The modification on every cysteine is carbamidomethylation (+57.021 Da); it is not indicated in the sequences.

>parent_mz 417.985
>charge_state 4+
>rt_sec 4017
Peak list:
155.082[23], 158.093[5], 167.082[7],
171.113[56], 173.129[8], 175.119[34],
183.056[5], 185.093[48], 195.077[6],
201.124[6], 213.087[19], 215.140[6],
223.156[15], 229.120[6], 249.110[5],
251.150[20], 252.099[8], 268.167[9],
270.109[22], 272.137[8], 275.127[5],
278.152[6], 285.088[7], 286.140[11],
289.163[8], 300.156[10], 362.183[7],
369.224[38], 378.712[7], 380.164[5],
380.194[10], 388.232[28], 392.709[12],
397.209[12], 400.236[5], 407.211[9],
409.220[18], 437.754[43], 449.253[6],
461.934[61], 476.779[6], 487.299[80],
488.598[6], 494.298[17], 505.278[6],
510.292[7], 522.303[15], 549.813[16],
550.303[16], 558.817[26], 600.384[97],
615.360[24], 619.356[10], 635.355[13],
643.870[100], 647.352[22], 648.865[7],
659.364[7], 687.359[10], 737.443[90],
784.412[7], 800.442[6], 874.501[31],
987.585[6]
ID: GLDPGLELHHIVVNR, near certain
PTMs: none
Protein: Amine oxidase domain-containing protein (CHLRE_16g674950v5, A8J3K3)
Protein's organism: Chlamydomonas reinhardtii
Observed mass: 1667.911 Da
Explained peaks: y1 at 175.119, y2 at 289.163, y3 at 388.232, y4 at 487.299, y5 at 600.384, y6 at 737.443, y6(2+) at 369.224, y7 at 874.501, y7(2+) at 437.754, y8 at 987.585, y8(2+) at 494.298, y9(2+) at 558.817, y10(2+) at 615.360, y11(2+) at 643.870, y12(3+) at 461.934, b2 at 171.113, b3 at 286.140, y1-17 at 158.093, y2-17 at 272.137, y9-18(2+) at 549.813, y9-17(2+) at 550.303, y11-17(2+) at 635.355, PG internal at 155.082, DP-28 internal at 185.093, LD-28 internal at 201.124, DP internal at 213.087, LH-28 internal at 223.156, LD internal at 229.120, LH internal at 251.150, PGL internal at 268.167, DPG internal at 270.109, HH internal at 275.127, GLE internal at 300.156, ELH-18 internal at 362.183, ELH internal at 380.194, PGLE internal at 397.209, PGLEL internal at 510.292, PGLELH internal at 647.352

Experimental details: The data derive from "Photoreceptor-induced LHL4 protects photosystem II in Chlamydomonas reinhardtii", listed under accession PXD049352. organism=Chlamydomonas reinhardtii. The study examines how the LHC-like protein LHL4, induced by UV-B and blue light photoreceptor signalling in Chlamydomonas reinhardtii, protects photosystem II under light stress. Crosslinking mass spectrometry was applied to LHL4-containing blue native gel bands from thylakoids to map its interaction with monomeric photosystem II core complexes. Digestion of the proteins employed trypsin. Acquisition instrument: Orbitrap Exploris 480.